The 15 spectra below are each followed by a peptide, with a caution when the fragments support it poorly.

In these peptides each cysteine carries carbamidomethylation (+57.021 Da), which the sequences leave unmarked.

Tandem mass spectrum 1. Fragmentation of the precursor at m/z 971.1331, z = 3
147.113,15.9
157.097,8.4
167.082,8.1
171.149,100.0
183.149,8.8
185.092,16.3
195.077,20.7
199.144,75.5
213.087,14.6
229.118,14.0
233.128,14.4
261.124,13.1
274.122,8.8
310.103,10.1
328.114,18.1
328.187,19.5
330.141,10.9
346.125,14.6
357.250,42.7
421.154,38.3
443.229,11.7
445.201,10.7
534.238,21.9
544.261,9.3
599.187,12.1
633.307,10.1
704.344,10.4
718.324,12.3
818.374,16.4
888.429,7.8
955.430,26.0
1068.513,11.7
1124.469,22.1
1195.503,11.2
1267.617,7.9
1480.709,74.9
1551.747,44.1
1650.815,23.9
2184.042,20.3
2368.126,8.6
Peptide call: VVETDPSPYCIVAPDTVIHCEGDPIK
How sure: strong
Alternatives: -
Share of listed intensity explained: 84%
From protein: vesicle-fusing ATPase (LOC118265900, A0A2H1V392)
Location: 164-189
Peak identities: 147.113 y1, 357.250 y3, 818.374 y7, 955.430 y8, 1068.513 y9, 1480.709 y13, 1551.747 y14, 1650.815 y15, 2184.042 y19, 2368.126 y21, 199.144 b2, 328.187 b3, 544.261 b5, 171.149 a2, 157.097 internal-PS-CO, 167.082 internal-PS-H2O, 185.092 internal-PS, 213.087 internal-DP, 229.118 internal-VE, 233.128 internal-PY-CO, 261.124 internal-PY, 274.122 internal-CI, 328.114 internal-ETD-H2O, 346.125 internal-ETD, 421.154 internal-PYC, 534.238 internal-PYCI, 633.307 internal-PYCIV, 704.344 internal-PYCIVA, 718.324 internal-PSPYCI

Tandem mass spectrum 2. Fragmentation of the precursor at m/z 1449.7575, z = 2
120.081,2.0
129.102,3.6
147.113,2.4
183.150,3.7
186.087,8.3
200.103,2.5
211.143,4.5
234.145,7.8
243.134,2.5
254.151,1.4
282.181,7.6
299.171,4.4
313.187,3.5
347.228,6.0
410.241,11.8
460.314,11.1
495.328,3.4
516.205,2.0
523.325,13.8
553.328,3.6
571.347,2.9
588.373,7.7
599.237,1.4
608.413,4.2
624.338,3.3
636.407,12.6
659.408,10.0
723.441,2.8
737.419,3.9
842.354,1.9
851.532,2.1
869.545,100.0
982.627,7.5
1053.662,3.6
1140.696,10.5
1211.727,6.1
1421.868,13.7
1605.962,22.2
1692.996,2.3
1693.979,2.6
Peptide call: ANLEGSSGGSGTSTSPSPLASAIPLAQLLSK
How sure: very strong
Alternatives: -
Share of listed intensity explained: 91%
Peak identities: 147.113 y1, 234.145 y2, 347.228 y3, 460.314 y4, 588.373 y5, 659.408 y6, 869.545 y8, 982.627 y9, 1053.662 y10, 1140.696 y11, 1211.727 y12, 1421.868 y14, 1605.962 y16, 1692.996 y17, 186.087 b2, 299.171 b3, 129.102 y1-H2O, 571.347 y5-NH3, 851.532 y8-H2O, 842.354 b10-H2O, 183.150 internal-PL-CO, 200.103 internal-AQ, 211.143 internal-PL, 243.134 internal-LE, 282.181 internal-PLA, 313.187 internal-LAQ, 410.241 internal-PLAQ, 523.325 internal-PLAQL, 636.407 internal-PLAQLL

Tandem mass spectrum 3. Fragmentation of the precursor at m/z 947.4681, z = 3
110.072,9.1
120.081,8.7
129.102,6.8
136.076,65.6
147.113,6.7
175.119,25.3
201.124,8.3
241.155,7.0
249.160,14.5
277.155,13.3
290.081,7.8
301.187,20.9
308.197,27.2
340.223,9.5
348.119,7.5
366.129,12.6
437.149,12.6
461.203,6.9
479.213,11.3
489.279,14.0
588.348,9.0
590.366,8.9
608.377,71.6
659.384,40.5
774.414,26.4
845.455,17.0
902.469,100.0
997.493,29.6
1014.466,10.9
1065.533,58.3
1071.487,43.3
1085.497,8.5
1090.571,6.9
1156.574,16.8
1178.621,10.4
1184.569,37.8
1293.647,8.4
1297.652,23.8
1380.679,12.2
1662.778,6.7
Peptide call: VTNNYHDGLGILYSDLYGADAVNTVR
How sure: very strong
Alternatives: -
Share of listed intensity explained: 72%
Peak identities: 175.119 y1, 489.279 y4, 588.348 y5, 659.384 y6, 774.414 y7, 845.455 y8, 902.469 y9, 1065.533 y10, 1178.621 y11, 1293.647 y12, 1380.679 y13, 201.124 b2, 1014.466 b9, 1071.487 b10, 1184.569 b11, 1297.652 b12, 1662.778 b15, 1156.574 a11, 249.160 internal-LY-CO, 277.155 internal-LY, 348.119 internal-YSD-H2O, 366.129 internal-YSD, 479.213 internal-LYSD, 110.072 imm(H), 136.076 imm(Y)

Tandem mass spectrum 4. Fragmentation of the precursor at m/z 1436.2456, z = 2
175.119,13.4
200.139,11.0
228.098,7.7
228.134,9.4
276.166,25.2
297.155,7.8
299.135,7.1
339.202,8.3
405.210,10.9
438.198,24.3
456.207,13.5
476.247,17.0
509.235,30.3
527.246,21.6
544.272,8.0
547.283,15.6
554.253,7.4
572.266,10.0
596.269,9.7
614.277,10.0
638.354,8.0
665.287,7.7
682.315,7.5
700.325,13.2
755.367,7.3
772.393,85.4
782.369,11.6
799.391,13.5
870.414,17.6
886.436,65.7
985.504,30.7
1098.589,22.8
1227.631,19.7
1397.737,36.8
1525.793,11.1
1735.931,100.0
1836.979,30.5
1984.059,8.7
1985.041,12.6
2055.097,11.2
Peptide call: QVSGTASSVAFTPLQGLEIVNPQAAETR
How sure: very strong
Alternatives: -
Share of listed intensity explained: 81%
Peak identities: 175.119 y1, 276.166 y2, 405.210 y3, 476.247 y4, 547.283 y5, 772.393 y7, 886.436 y8, 985.504 y9, 1098.589 y10, 1227.631 y11, 1397.737 y13, 1525.793 y14, 1735.931 y16, 1836.979 y17, 1984.059 y18, 2055.097 y19, 228.134 b2, 544.272 b6, 755.367 y7-NH3, 297.155 b3-H2O, 456.207 b5-NH3, 527.246 b6-NH3, 614.277 b7-NH3, 700.325 b8-H2O, 799.391 b9-H2O, 200.139 a2, 339.202 internal-PLQ, 638.354 internal-PLQGLE

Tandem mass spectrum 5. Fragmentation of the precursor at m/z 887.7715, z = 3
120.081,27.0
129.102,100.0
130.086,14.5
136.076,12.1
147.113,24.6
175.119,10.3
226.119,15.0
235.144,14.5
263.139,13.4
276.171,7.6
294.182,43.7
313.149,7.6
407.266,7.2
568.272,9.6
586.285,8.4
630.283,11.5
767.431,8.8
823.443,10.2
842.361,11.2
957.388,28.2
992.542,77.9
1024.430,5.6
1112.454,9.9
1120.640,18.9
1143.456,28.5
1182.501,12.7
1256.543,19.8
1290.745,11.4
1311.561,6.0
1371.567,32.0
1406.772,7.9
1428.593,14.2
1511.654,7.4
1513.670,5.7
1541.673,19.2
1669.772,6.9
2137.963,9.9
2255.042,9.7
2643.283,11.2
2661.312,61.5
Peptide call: EESQRPDDGELDGLKPQSSSVIFK
How sure: very strong
Alternatives: -
Share of listed intensity explained: 83%
Peak identities: 147.113 y1, 294.182 y2, 407.266 y3, 767.431 y7, 992.542 y9, 1120.640 y10, 1290.745 y12, 630.283 b5, 842.361 b7, 957.388 b8, 1143.456 b10, 1256.543 b11, 1371.567 b12, 1428.593 b13, 1541.673 b14, 1669.772 b15, 2255.042 b21, 129.102 y1-H2O, 130.086 y1-NH3, 276.171 y2-H2O, 2137.963 b20-H2O, 1513.670 a14, 2661.312 precursor, 226.119 internal-PQ, 313.149 internal-PQS, 586.285 internal-PQSSSV, 120.081 imm(F)

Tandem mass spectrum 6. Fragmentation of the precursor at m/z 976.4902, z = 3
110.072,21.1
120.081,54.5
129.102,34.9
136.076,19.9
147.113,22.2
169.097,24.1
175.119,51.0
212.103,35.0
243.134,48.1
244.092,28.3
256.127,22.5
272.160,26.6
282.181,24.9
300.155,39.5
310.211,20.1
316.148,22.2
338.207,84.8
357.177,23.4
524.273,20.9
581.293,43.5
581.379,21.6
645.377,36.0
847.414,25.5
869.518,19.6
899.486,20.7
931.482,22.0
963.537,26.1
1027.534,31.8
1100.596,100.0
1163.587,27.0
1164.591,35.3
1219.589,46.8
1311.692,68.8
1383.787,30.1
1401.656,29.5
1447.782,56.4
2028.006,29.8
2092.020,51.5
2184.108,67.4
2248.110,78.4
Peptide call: [Gln->pyro-Glu]-QLLEGGVGVDDGEEVGLLHSGHTPIM[Oxidation]IR
How sure: strong
Alternatives: -
Share of listed intensity explained: 63%
Peak identities: 175.119 y1, 645.377 y5, 1027.534 y9, 1164.591 y10, 1447.782 y13, 931.482 y17++, 2092.020 y19, 2248.110 y21, 338.207 b3, 524.273 b5, 581.293 b6, 581.379 y5-CH4SO, 963.537 y9-CH4SO, 1100.596 y10-CH4SO, 1383.787 y13-CH4SO, 899.486 y17-CH4SO++, 2028.006 y19-CH4SO, 2184.108 y21-CH4SO, 310.211 a3, 244.092 internal-EGG, 300.155 internal-LEG, 357.177 internal-LEGG, 110.072 imm(H)

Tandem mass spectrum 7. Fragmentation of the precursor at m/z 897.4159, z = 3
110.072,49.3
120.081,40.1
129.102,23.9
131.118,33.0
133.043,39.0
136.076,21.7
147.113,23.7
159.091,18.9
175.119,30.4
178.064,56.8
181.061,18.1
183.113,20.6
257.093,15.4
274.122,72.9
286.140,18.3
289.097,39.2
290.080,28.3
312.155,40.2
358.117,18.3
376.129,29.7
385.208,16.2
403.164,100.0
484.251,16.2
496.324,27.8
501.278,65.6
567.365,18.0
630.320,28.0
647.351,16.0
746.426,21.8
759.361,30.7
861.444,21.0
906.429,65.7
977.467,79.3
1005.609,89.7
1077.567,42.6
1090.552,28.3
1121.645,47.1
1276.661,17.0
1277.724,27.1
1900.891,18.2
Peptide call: CQSMGLLPTHSSDWLAFEEPQTR
How sure: strong
Alternatives: -
Share of listed intensity explained: 42%
Peak identities: 175.119 y1, 501.278 y4, 630.320 y5, 759.361 y6, 906.429 y7, 977.467 y8, 1090.552 y9, 1900.891 y16, 289.097 b2, 376.129 b3, 484.251 y4-NH3, 358.117 b3-H2O, 133.043 a1, 110.072 imm(H), 120.081 imm(F), 159.091 imm(W)

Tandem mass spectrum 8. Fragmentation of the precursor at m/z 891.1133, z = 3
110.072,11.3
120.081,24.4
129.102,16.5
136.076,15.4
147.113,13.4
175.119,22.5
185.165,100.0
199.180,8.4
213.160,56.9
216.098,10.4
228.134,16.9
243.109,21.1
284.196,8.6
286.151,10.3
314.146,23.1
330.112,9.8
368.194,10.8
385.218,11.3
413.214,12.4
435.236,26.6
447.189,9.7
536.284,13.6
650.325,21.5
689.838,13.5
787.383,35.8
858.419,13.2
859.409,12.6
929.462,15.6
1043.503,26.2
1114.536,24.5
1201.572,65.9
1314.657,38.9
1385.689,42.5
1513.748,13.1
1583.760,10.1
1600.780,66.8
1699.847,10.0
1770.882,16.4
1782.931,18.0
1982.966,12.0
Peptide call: LVAGGGAVEM[Oxidation]AVSQALSANAAHNTPYR
How sure: very strong
Alternatives: -
Share of listed intensity explained: 80%
From protein: T-complex protein 1 subunit gamma (LOC118274007, A0A2H1VVJ7)
Location: 408-434
Peak identities: 175.119 y1, 435.236 y3, 536.284 y4, 650.325 y5, 787.383 y6, 858.419 y7, 929.462 y8, 1043.503 y9, 1114.536 y10, 1201.572 y11, 1314.657 y12, 1385.689 y13, 1513.748 y14, 1600.780 y15, 1699.847 y16, 1770.882 y17, 213.160 b2, 284.196 b3, 1583.760 y15-NH3, 1982.966 y19-CH4SO, 185.165 a2, 216.098 internal-SQ, 228.134 internal-VAG, 243.109 internal-AGGG, 447.189 internal-AVEM[Oxidation], 110.072 imm(H), 136.076 imm(Y)

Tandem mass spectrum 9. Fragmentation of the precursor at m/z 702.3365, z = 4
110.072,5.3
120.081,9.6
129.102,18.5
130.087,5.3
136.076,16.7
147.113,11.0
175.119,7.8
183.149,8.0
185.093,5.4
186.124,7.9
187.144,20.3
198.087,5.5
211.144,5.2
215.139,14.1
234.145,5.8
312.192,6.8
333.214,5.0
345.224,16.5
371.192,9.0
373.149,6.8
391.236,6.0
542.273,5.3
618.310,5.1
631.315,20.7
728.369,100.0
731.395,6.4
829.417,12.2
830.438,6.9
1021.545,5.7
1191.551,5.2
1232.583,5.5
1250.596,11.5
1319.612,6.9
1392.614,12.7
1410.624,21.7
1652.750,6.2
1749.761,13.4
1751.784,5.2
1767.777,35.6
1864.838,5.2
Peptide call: EMNDGHRPSLLCIEDPLTPGNDIGR
How sure: strong
Alternatives: -
Share of listed intensity explained: 70%
Peak identities: 175.119 y1, 345.224 y3, 631.315 y6, 728.369 y7, 829.417 y8, 1250.596 b11, 1410.624 b12, 1652.750 b14, 1767.777 b15, 1864.838 b16, 1021.545 y10-H2O, 1232.583 b11-H2O, 1392.614 b12-H2O, 1749.761 b15-H2O, 183.149 internal-PL-CO, 185.093 internal-PS, 187.144 internal-LT-CO, 211.144 internal-PL, 215.139 internal-LT, 312.192 internal-PLT, 110.072 imm(H)

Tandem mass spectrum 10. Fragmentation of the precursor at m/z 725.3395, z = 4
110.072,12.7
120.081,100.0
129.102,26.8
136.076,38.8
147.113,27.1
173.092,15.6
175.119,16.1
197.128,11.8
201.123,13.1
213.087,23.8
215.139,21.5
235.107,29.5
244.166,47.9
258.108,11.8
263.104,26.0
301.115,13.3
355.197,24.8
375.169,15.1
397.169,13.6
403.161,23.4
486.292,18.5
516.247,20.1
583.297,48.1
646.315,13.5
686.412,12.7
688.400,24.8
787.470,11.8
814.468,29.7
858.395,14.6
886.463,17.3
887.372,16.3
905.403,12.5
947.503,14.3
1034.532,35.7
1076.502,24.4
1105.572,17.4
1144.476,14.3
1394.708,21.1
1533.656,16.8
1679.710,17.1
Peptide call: EAGYLMPAHHGQGSDEQFEGATVIEPK
How sure: weak
Alternatives: -
Peak identities: 147.113 y1, 244.166 y2, 486.292 y4, 686.412 y6, 814.468 y8, 258.108 b3, 129.102 y1-H2O, 355.197 y3-H2O, 403.161 b4-H2O, 516.247 b5-H2O, 1533.656 b15-H2O, 173.092 a2, 201.123 internal-TV, 110.072 imm(H), 120.081 imm(F), 136.076 imm(Y)

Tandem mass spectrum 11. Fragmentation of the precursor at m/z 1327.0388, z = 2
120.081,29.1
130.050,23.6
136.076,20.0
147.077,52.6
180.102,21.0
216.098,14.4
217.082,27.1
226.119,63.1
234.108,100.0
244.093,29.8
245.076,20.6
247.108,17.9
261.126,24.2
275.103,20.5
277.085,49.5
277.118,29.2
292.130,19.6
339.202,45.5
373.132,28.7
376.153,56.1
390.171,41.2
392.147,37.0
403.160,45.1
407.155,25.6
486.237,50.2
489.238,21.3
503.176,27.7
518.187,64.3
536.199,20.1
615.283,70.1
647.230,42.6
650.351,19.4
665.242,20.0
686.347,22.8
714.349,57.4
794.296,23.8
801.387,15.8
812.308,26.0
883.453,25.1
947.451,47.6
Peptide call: EYQDEFMFNDGSGDAPQLM[Oxidation]EVSQ
How sure: strong
Alternatives: -
Share of listed intensity explained: 89%
From protein: RuvB-like helicase (LOC118281057, A0A9R0EZE3)
Location: 444-466
Peak identities: 147.077 y1, 234.108 y2, 947.451 y8, 536.199 b4, 665.242 b5, 812.308 b6, 130.050 y1-NH3, 216.098 y2-H2O, 217.082 y2-NH3, 883.453 y8-CH4SO, 275.103 b2-H2O, 403.160 b3-H2O, 518.187 b4-H2O, 647.230 b5-H2O, 794.296 b6-H2O, 226.119 internal-PQ, 244.093 internal-QD, 245.076 internal-DE, 261.126 internal-LM[Oxidation], 277.085 internal-M[Oxidation]E, 277.118 internal-EF, 292.130 internal-YQ, 339.202 internal-PQL, 376.153 internal-M[Oxidation]EV, 390.171 internal-LM[Oxidation]E, 392.147 internal-DEF, 407.155 internal-YQD, 486.237 internal-PQLM[Oxidation], 489.238 internal-LM[Oxidation]EV, 615.283 internal-PQLM[Oxidation]E, 714.349 internal-PQLM[Oxidation]EV, 120.081 imm(F), 136.076 imm(Y)

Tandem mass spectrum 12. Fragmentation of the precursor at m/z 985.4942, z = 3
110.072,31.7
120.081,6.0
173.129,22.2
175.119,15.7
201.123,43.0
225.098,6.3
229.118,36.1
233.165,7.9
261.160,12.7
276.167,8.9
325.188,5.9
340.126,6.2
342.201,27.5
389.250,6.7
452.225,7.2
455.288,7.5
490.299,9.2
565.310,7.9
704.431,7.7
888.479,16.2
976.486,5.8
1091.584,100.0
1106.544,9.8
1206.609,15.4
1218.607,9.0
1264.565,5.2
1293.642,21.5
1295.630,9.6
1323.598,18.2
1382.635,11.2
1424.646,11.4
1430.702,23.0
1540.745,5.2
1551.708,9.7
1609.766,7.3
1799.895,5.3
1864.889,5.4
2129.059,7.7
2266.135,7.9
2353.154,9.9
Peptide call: DLLLM[Oxidation]SHLQETVQHSDPSTQILYNR
How sure: very strong
Alternatives: -
Share of listed intensity explained: 65%
Peak identities: 175.119 y1, 452.225 y3, 565.310 y4, 1091.584 y9, 1206.609 y10, 1293.642 y11, 1430.702 y12, 2129.059 y18, 2266.135 y19, 2353.154 y20, 229.118 b2, 342.201 b3, 455.288 b4, 1540.745 y13-H2O, 1799.895 b16-CH4SO, 201.123 a2, 225.098 internal-SH, 340.126 internal-HSD, 110.072 imm(H)

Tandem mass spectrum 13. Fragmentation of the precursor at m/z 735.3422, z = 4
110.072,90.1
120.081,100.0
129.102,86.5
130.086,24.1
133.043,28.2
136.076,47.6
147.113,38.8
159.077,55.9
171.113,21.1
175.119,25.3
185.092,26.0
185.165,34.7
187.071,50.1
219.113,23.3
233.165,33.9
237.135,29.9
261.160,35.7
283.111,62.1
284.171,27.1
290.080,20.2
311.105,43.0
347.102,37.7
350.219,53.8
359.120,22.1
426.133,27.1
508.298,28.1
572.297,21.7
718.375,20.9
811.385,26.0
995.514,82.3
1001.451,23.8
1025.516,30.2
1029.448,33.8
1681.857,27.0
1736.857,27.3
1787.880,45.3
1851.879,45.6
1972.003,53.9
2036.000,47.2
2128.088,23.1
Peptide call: DADGVCEGVAIGGDRYPGTTFIDHLM[Oxidation]R
How sure: weak
Alternatives: -
Peak identities: 175.119 y1, 572.297 y4, 1851.879 y16, 2036.000 y18, 187.071 b2, 359.120 b4, 508.298 y4-CH4SO, 1787.880 y16-CH4SO, 1972.003 y18-CH4SO, 2128.088 y20-CH4SO, 159.077 a2, 347.102 internal-CEG, 110.072 imm(H), 120.081 imm(F), 133.043 imm(C(cam)), 136.076 imm(Y)

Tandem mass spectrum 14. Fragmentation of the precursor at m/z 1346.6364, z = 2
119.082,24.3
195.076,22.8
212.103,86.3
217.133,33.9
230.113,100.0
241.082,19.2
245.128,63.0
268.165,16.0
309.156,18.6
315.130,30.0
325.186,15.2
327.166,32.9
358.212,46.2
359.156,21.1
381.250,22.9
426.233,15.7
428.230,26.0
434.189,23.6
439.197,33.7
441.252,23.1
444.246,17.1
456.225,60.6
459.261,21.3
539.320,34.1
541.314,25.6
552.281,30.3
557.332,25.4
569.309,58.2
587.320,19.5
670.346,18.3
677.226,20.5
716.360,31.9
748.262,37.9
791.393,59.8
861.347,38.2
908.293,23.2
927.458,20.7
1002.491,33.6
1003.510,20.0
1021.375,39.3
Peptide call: GTSVVLICPMDGM[Oxidation]EAIPNPFITQEG
How sure: very weak
Alternatives: GTSVVLICPM[Oxidation]DGMEAIPNPFITQEG, very weak
Too few site-determining ions to place the modification firmly.
Peak identities, taking the likeliest candidate: 434.189 y4, 791.393 y7, 1002.491 y9, 444.246 b5, 557.332 b6, 315.130 y3-H2O, 327.166 b4-H2O, 426.233 b5-H2O, 539.320 b6-H2O, 309.156 internal-PNP, 325.186 internal-IPN, 358.212 internal-PFI, 359.156 internal-TQE, 456.225 internal-PNPF, 459.261 internal-PFIT, 569.309 internal-PNPFI, 587.320 internal-PFITQ, 677.226 internal-PMDGM[Oxidation]E, 716.360 internal-PFITQE

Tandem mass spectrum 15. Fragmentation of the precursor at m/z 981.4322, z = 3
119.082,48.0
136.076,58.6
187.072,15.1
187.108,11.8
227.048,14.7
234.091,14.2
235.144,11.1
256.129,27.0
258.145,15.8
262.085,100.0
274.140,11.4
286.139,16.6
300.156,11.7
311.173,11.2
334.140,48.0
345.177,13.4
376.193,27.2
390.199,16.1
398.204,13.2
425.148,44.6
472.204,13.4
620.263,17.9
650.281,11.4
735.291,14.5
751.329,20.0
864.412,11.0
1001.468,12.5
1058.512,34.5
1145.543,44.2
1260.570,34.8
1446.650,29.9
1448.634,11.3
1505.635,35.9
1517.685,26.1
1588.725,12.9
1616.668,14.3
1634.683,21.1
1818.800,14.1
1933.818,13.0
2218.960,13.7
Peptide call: TCYVSIGEVDAIEGCGTEHLTMENEK
How sure: very strong
Alternatives: -
Share of listed intensity explained: 50%
Peak identities: 390.199 y3, 650.281 y5, 751.329 y6, 864.412 y7, 1001.468 y8, 1505.635 y13, 1634.683 y14, 1818.800 y16, 1933.818 y17, 2218.960 y20, 262.085 b2, 425.148 b3, 258.145 y2-H2O, 1616.668 y14-H2O, 234.091 a2, 187.072 internal-GE, 187.108 internal-VS, 286.139 internal-GEV, 300.156 internal-IGE, 136.076 imm(Y)

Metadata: The study covers Spodoptera frugiperda and Trichoplusia ni. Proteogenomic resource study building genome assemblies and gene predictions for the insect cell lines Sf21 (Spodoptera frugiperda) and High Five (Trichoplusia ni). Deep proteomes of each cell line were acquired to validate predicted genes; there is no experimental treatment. Digestion protease: trypsin. Peaks come from MaxQuant's processed lists, in which most multiply charged fragments are given as 1+.